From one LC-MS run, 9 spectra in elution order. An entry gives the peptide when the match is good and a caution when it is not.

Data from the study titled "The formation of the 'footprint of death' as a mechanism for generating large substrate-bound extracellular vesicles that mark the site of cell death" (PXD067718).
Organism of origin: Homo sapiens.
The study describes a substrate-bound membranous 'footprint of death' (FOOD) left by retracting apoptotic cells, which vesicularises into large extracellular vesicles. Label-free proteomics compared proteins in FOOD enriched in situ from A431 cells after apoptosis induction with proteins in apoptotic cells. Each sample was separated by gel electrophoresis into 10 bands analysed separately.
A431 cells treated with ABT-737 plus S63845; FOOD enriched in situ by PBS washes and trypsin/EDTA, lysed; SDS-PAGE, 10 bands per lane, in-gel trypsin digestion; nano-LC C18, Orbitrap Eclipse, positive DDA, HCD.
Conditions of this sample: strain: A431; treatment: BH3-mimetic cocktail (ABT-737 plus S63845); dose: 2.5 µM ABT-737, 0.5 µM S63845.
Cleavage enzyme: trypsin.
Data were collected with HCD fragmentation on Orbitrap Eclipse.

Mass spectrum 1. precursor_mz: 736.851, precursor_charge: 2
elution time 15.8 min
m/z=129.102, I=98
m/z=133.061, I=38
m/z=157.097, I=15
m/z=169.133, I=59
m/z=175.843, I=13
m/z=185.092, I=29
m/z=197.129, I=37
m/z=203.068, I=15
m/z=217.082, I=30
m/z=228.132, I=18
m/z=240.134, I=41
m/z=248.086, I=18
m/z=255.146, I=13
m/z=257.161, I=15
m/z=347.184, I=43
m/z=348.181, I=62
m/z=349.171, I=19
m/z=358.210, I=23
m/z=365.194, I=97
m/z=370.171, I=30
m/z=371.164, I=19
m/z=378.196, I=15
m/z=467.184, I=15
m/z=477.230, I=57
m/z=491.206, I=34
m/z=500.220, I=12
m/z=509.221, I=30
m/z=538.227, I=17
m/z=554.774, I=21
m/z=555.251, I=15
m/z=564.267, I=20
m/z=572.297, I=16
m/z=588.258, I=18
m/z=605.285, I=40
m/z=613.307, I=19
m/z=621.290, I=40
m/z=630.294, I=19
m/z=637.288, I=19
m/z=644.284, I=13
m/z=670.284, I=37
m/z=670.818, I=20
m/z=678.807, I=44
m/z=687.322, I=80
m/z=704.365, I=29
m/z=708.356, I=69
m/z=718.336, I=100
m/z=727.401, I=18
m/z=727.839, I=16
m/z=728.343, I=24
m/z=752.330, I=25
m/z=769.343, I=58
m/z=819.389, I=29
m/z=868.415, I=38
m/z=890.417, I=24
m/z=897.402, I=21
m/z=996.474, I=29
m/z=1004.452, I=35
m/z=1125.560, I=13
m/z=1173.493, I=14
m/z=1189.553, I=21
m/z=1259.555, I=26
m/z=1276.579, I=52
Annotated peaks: y13++ (687.32); a2 (169.13); b8 (769.34); y4 (477.23); y12 (1276.58); y13-NH3++ (678.81); y5 (605.29); b9 (868.42); y1 (133.06); b2 (197.13); y9 (1004.45); int. TD (217.08); int. PSGQ (370.17); int. PS (185.09); b10 (996.47); y7 (819.39); y6 (704.37); y12-NH3 (1259.56); b8-NH3 (752.33); p-NH3++ (728.34); y8 (890.42); int. QKT (358.21); y11 (1189.55); b13++ (670.82); b12++ (613.31); b7-NH3 (637.29); int. VQ (228.13); y5-NH3 (588.26); y2 (248.09); p-H2O++ (727.84); int. PS-CO (157.10); int. PSGQNA (555.25); int. QK (257.16)
Peptide: VPSGQNADVQKTDN
ID confidence: 99%
Other contenders: none in contention
Cleavages seen: 11 of 13
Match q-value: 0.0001

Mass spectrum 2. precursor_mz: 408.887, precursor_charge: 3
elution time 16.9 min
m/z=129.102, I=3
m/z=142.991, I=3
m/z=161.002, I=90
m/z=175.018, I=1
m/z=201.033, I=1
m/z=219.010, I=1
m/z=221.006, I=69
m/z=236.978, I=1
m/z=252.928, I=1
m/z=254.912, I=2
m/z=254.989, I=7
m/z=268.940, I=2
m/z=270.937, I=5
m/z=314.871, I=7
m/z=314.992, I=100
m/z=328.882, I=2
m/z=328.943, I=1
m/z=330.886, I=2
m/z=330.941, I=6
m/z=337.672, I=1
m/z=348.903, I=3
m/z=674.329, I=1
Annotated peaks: y1-H2O (129.10); y6 (674.33); y6++ (337.67)
Peptide: [Gln->pyro-Glu]-QKPITPETAEK
ID confidence: 60%
Other contenders: none in contention

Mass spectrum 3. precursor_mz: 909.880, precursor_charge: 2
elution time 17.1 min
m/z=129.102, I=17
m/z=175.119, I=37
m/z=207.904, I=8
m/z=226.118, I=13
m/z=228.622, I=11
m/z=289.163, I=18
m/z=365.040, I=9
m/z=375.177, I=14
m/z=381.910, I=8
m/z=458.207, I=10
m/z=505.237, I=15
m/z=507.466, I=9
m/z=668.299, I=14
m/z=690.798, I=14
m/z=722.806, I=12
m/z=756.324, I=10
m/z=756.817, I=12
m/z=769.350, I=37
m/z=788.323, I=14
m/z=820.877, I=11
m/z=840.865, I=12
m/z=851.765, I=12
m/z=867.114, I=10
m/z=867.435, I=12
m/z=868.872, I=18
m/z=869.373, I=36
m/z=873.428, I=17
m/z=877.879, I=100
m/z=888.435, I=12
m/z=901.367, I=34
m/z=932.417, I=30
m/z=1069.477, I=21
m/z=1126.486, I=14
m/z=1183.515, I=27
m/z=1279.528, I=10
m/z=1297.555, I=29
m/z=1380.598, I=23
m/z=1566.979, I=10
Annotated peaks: p-CH4SO++ (877.88); y1 (175.12); y6 (769.35); p-NH3++ (901.37); y7 (932.42); y11 (1297.56); y10 (1183.52); y12-CH4SO (1380.60); y8 (1069.48); y2 (289.16); y4 (505.24); y12-CH4SO++ (690.80); y13++ (788.32); y5 (668.30); b3 (375.18); y9 (1126.49); b2-H2O (226.12); y12++ (722.81); b4-CH4SO (458.21); y11-H2O (1279.53); y13-CH4SO++ (756.32)
Peptide: DKMM[Oxidation]NGGHYTYSENR
ID confidence: 98%
Other contenders: none in contention
Cleavages seen: 12 of 14
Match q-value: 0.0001

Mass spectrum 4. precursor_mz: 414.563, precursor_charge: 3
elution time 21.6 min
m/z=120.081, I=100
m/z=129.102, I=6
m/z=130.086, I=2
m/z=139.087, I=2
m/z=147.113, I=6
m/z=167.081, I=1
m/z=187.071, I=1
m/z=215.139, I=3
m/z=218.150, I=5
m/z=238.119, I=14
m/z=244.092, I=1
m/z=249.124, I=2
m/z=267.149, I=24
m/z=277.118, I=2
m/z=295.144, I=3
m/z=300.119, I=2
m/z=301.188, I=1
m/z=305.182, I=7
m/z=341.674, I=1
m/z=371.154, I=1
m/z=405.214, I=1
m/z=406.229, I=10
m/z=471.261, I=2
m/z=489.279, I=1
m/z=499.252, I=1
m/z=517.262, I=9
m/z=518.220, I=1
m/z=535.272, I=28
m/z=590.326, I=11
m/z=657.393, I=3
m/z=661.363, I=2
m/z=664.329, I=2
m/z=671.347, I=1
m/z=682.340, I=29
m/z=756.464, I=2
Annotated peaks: y1-H2O (129.10); y1 (147.11); y6 (657.39); a2 (215.14); y1-NH3 (130.09); y7 (756.46); y3 (301.19)
Peptide: LEGGEVDLKGPK
ID confidence: 90%
Other contenders: none in contention
Cleavages seen: 4 of 11
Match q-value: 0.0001

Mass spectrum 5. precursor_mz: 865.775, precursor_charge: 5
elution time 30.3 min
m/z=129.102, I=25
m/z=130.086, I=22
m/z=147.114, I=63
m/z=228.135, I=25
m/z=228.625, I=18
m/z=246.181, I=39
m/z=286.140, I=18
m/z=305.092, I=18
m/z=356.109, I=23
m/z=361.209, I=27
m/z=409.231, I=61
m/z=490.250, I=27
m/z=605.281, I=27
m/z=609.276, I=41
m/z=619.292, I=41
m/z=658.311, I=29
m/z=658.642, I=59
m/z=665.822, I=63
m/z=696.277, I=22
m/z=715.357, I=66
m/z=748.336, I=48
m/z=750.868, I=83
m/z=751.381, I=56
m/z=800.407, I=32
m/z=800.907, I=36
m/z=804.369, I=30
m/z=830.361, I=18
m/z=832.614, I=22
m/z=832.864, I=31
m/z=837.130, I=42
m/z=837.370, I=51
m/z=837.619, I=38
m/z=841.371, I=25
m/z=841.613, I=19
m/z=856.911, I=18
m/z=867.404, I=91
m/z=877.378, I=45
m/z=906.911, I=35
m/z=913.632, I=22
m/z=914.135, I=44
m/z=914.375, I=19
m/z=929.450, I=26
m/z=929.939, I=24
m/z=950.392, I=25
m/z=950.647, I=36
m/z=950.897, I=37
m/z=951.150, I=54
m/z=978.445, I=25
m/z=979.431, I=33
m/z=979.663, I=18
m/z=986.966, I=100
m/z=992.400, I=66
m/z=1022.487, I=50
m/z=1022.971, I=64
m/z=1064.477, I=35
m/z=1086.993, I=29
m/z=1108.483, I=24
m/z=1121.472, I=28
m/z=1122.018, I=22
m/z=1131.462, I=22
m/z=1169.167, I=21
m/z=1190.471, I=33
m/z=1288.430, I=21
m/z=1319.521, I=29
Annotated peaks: y3 (409.23); y15++ (906.91); b7-NH3 (804.37); y9-NH3 (1108.48); b3 (286.14)
Peptide: ADVQLFM[Oxidation]DDDSYSHHSGLEYADPEKFADSDQDRDPHR
ID confidence: 60%
Other contenders: none in contention

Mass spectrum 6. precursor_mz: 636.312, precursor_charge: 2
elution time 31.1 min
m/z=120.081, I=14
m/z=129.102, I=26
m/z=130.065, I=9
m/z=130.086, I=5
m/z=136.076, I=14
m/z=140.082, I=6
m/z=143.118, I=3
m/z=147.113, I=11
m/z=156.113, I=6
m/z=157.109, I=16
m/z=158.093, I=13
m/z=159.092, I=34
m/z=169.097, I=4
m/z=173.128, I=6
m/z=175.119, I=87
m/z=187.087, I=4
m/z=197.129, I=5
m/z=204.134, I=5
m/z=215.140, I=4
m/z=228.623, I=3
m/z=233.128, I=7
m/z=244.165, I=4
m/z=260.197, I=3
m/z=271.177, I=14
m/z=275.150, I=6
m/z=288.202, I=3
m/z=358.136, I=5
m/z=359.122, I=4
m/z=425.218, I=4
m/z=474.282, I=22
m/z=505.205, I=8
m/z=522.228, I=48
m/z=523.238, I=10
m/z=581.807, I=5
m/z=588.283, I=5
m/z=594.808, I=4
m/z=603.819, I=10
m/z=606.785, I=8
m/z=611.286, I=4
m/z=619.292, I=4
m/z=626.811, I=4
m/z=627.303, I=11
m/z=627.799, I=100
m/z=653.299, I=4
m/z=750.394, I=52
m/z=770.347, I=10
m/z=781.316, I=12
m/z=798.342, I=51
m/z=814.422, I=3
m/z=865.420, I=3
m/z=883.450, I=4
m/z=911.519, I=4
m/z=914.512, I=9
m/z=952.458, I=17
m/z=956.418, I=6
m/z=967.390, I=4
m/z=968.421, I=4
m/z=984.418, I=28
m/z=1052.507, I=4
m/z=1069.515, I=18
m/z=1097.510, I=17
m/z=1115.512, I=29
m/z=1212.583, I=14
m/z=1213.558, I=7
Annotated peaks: p-NH3++ (627.80); y1 (175.12); y5 (750.39); b6 (798.34); b4 (522.23); imm. W (159.09); y8 (1115.51); b7 (984.42); y3 (474.28); a8 (1069.52); b8 (1097.51); y7 (952.46); y1-H2O (157.11); imm. F (120.08); imm. Y (136.08); y2-NH3 (271.18); y1-NH3 (158.09); b6-NH3 (781.32); p-H2O++ (627.30); a6 (770.35); b4-NH3 (505.21); b7-NH3 (967.39); y2 (288.20); y6 (865.42)
Peptide: RYSDFEWLR
ID confidence: 99%
Other contenders: none in contention
Cleavages seen: 7 of 8
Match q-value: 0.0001

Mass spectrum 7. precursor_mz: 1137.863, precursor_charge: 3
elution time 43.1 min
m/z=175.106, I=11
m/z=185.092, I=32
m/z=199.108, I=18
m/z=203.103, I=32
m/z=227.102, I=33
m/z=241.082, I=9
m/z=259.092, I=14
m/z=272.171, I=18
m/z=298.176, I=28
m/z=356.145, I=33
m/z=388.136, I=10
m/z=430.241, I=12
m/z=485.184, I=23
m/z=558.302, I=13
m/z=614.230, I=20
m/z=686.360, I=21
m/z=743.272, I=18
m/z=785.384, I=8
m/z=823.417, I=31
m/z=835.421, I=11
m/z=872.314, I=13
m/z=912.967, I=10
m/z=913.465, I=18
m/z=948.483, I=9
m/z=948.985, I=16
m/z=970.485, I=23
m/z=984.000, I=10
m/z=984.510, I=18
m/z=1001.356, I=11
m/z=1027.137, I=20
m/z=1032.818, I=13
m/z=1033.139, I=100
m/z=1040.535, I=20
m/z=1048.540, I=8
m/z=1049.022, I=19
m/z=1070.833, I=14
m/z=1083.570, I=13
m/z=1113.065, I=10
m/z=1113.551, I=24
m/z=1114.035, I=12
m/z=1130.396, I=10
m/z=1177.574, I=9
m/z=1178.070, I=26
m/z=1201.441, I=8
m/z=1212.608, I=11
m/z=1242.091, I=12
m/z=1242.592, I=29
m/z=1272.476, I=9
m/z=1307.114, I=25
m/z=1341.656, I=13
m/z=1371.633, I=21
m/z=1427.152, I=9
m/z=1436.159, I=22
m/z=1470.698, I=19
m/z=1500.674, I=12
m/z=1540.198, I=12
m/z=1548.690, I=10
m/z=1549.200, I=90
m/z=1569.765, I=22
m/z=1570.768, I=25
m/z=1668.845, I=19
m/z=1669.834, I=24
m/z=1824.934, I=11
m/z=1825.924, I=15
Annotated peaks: int. PEE (356.15); b2 (203.10); b2-H2O (185.09); y7 (823.42); y22++ isotope (1242.59); b3-H2O (298.18); y21++ isotope (1178.07); y13 isotope (1570.77); y8 (970.49); int. PEEE (485.18); y13 (1569.77); y6 (686.36); int. PEEEE (614.23); y14 (1668.85); y12 (1470.70); y2 (272.17); y18++ isotope (984.51); int. PEEEEE (743.27); y16++ isotope (913.47); y17++ isotope (948.99); y16 isotope (1825.92); y5 (558.30); y9 (1083.57); y11 (1341.66); y4 (430.24); y22++ (1242.09); y27-NH3++ (1540.20); y16 (1824.93); y10 (1212.61); a2 (175.11); y27++ (1548.69); y16++ (912.97); int. EEE (388.14); y18++ (984.00); y21++ (1177.57); y17++ (948.48); y25-NH3++ (1427.15); y13++ (785.38); y19++ (1048.54)
Peptide: TTIPEEEEEEEEAAGVVVEEELFHQQGTPR
ID confidence: 99%
Other contenders: none in contention
Cleavages seen: 20 of 29
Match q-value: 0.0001

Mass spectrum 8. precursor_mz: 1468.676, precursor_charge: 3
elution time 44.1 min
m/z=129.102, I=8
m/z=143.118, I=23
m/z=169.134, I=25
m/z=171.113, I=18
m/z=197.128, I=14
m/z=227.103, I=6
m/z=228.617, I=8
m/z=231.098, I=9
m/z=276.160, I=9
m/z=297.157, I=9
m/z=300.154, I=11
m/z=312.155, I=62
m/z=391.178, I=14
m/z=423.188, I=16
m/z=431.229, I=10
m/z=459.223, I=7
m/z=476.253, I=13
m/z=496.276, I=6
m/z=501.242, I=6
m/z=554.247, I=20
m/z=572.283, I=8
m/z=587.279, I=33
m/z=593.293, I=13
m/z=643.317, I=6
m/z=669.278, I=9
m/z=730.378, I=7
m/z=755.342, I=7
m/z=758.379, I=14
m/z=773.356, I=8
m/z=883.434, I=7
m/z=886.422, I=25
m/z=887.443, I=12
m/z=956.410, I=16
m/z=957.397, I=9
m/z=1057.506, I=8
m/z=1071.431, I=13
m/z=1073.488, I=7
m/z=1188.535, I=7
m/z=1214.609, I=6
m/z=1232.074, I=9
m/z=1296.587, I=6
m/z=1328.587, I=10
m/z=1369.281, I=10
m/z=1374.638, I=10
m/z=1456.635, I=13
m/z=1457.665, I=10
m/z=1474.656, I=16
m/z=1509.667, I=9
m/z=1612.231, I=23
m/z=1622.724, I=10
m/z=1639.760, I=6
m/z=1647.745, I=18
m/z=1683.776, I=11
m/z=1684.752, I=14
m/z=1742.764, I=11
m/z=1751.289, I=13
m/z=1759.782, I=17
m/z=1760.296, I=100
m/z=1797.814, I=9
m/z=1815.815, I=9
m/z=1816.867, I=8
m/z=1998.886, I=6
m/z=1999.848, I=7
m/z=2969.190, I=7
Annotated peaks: int. PVD (312.16); b8 (886.42); a2 (143.12); y4 (554.25); b2 (171.11); y32++ (1759.78); y7 (956.41); b7 (758.38); y3 (391.18); b6-H2O (593.29); y11 (1456.64); y8 (1071.43); y32-NH3++ (1751.29); b3 (300.15); y13 (1683.78); y10 (1328.59); y5 (669.28); y2 (276.16); int. PQA (297.16); y27++ (1509.67); int. PQAGFA (572.28); y1-H2O (129.10); a7 (730.38); int. PVDF (459.22); y17++ (1073.49); y16 (1998.89); b16-H2O (1639.76); b5 (496.28)
Peptide: GLEPVDFQPQAGFAAEGVESGTAFSDINLQEKDWTDYDEK
ID confidence: 90%
Other contenders: none in contention
Cleavages seen: 17 of 39
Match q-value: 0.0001

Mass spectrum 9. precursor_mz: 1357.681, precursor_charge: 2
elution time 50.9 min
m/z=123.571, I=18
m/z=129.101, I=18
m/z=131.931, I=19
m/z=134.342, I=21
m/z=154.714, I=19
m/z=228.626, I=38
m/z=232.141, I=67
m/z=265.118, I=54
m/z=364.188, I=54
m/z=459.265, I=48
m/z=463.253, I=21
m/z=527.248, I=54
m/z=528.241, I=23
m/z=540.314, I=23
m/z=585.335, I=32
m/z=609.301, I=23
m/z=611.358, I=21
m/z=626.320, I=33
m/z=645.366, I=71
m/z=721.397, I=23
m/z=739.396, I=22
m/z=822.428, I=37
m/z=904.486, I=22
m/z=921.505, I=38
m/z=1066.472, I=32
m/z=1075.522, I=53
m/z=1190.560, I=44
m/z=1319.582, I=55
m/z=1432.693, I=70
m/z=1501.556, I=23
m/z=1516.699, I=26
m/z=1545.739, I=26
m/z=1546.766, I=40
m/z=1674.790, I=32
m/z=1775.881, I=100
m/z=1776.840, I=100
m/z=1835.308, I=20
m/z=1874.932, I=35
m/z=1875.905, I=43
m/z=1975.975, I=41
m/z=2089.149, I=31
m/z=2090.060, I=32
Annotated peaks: y6 (645.37); y12 (1432.69); y2 (232.14); y11 (1319.58); b2 (265.12); b3 (364.19); b4 (527.25); y9 (1075.52); y4 (459.27); y10 (1190.56); y17 (1975.98); b8-H2O (921.51); b7-H2O (822.43); y16 (1874.93); b5 (626.32); y14 (1674.79); y13 (1545.74); b6-H2O (721.40); b6 (739.40)
Peptide: TYVYVLTVTEILEDWEDSVNIGR
ID confidence: 99%
Other contenders: none in contention
Cleavages seen: 15 of 22
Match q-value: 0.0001